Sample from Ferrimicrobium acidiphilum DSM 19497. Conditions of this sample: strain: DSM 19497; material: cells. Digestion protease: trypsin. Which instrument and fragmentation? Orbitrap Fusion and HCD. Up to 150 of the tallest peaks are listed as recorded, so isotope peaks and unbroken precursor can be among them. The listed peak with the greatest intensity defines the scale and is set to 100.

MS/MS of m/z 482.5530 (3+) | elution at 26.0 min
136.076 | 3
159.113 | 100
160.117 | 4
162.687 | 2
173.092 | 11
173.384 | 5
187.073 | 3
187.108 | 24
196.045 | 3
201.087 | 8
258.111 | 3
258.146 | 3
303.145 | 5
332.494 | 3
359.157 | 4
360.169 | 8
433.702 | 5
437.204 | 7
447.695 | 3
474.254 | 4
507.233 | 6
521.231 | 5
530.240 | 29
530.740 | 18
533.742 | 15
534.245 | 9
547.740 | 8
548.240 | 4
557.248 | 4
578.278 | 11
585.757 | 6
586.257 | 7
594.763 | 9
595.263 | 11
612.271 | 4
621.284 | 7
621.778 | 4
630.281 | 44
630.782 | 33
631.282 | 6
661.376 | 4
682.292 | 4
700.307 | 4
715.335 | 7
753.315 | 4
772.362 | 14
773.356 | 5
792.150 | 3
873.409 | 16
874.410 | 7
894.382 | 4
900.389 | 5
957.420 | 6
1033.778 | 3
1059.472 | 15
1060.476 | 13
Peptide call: SVAEGETGHAFGHF, 99%
Mass error: +0.0 ppm
Bonds covered: 10 of 13
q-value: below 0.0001
Observed mass: 1444.637 Da
Assigned peaks:
ion	m/z
a2	159.113
a2 isotope	160.117
int(AE-CO)	173.092
int(EG)	187.073
b2	187.108
int(AE)	201.087
int(AEG)	258.111
b3	258.146
y2	303.145
y3	360.169
y8++	437.204
y4	507.233
y10-H2O++	521.231
y10++	530.240
y10++ isotope	530.740
y5	578.278
y11-H2O++	585.757
y11-H2O++ isotope	586.257
y11++	594.763
y11++ isotope	595.263
y12-H2O++	621.284
y12++	630.281
y12++ isotope	630.782
y12++ 2nd isotope	631.282
y6	715.335
y7	772.362
y8	873.409
y8 isotope	874.410
y10	1059.472
y10 isotope	1060.476